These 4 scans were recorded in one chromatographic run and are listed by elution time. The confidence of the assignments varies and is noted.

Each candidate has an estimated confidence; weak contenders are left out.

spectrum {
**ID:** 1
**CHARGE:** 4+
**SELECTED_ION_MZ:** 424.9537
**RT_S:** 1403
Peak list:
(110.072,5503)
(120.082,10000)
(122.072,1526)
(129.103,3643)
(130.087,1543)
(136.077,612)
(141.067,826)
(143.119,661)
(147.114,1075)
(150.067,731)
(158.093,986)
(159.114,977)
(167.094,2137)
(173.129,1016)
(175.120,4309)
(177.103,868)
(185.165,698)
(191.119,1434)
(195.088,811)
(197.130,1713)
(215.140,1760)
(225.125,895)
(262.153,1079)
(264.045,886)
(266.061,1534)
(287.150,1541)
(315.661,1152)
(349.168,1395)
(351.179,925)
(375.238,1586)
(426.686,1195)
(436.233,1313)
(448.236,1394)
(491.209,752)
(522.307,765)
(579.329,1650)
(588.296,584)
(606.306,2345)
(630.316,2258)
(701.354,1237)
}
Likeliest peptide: [Carbamidomethyl]-HEERQDEHGFISR
Estimated confidence: about even, 45%
Alternative assignments: H[Carbamidomethyl]EERQDEHGFISR (less likely, 20%); HEERQD[Carbamidomethyl]EHGFISR (less likely, 10%); HEE[Carbamidomethyl]RQDEHGFISR (less likely, 5%)
The site of the modification is ambiguous.
Fragment matches (first sequence): H immonium 110.072, F immonium 120.082, y1-NH3 158.093, a1 167.094, y1 175.120, b1 195.088, y2 262.153, y3 375.238, b6^2+ 426.686, b7^2+ 491.209, y4 522.307, y5 579.329

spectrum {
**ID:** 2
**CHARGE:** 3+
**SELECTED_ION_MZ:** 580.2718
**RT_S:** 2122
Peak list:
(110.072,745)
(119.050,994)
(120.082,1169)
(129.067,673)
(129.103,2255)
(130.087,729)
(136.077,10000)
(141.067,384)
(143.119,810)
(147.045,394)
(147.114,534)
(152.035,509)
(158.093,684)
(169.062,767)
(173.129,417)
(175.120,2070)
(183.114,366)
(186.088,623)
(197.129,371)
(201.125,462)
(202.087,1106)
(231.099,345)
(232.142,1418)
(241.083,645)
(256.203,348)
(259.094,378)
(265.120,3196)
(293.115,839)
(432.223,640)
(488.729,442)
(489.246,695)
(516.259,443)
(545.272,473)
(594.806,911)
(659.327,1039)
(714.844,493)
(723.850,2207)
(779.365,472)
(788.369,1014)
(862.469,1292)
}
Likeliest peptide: YEEEVLSRED[Carbamidomethyl]AEGR
Estimated confidence: less likely, 30%
Alternative assignments: YEEEVLSRE[Carbamidomethyl]DAEGR (less likely, 25%); YEEEVLSREDAE[Carbamidomethyl]GR (less likely, 20%)
The site of the modification is ambiguous.
Fragment matches (first sequence): Y immonium 136.077, y1-NH3 158.093, LS-CO internal 173.129, y1 175.120, LS-H2O internal 183.114, LS internal 201.125, EE-CO internal 231.099, y2 232.142, EE-H2O internal 241.083, EE internal 259.094, a2 265.120, b2 293.115, y4 432.223, y8^2+ 488.729, y9^2+ 545.272, y10^2+ 594.806, y11^2+ 659.327, y12-H2O^2+ 714.844, y12^2+ 723.850, y13-H2O^2+ 779.365, y13^2+ 788.369

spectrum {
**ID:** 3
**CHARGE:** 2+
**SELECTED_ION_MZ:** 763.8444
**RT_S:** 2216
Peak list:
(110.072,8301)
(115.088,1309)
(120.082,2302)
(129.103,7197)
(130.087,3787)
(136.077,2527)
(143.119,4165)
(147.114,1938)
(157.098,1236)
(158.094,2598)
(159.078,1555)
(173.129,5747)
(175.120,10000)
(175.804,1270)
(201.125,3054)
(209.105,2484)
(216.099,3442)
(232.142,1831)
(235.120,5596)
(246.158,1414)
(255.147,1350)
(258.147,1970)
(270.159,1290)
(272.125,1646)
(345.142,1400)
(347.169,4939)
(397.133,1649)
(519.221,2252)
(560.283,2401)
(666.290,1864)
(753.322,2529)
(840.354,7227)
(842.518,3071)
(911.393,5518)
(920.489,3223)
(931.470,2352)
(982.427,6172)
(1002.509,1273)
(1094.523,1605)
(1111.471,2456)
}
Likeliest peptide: LSSQEAASSFGDD[Carbamidomethyl]R
Estimated confidence: more likely than not, 75%
Fragment matches: F immonium 120.082, y1-NH3 158.094, AS internal 159.078, a2 173.129, y1 175.120, b2 201.125, SQ internal 216.099, EAA internal 272.125, SQE internal 345.142, y2 347.169, y4 519.221, y5 666.290, y6 753.322, y7 840.354, y8 911.393, y9 982.427, y10 1111.471

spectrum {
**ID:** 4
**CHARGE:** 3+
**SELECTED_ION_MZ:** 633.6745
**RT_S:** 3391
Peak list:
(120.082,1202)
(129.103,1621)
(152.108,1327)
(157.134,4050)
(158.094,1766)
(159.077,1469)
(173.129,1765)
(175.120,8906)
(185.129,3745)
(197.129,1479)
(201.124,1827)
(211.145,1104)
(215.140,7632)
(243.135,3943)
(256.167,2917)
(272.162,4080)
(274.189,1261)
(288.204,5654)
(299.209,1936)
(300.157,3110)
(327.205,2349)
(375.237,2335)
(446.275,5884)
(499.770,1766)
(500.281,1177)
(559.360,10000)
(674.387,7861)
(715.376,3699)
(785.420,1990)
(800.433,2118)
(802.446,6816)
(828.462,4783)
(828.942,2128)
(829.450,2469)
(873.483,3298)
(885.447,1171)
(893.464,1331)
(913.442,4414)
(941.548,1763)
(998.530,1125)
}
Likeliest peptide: LEVERD[Carbamidomethyl]NLAQDLATVR
Estimated confidence: less likely, 35%
Alternative assignments: LEVE[Carbamidomethyl]RDNLAQDLATVR (less likely, 25%); LE[Carbamidomethyl]VERDNLAQDLATVR (less likely, 10%)
The site of the modification is ambiguous.
Fragment matches (first sequence): LA-CO internal 157.134, y1-NH3 158.094, TV-CO internal 173.129, y1 175.120, LA internal 185.129, TV internal 201.124, a2 215.140, b2 243.135, ATV internal 272.162, y2 274.189, DLA internal 300.157, y3 375.237, y4 446.275, y5 559.360, y6 674.387, y7-NH3 785.420, y7 802.446, y14^2+ 828.942, y14^2+ iso1 829.450, y8 873.483, a7 885.447, y15^2+ 893.464, b7 913.442

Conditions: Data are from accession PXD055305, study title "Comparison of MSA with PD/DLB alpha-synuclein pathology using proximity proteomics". The sample analysed here came from Homo sapiens. The peptides result from digestion with trypsin. Run on Orbitrap Fusion, fragmented with HCD.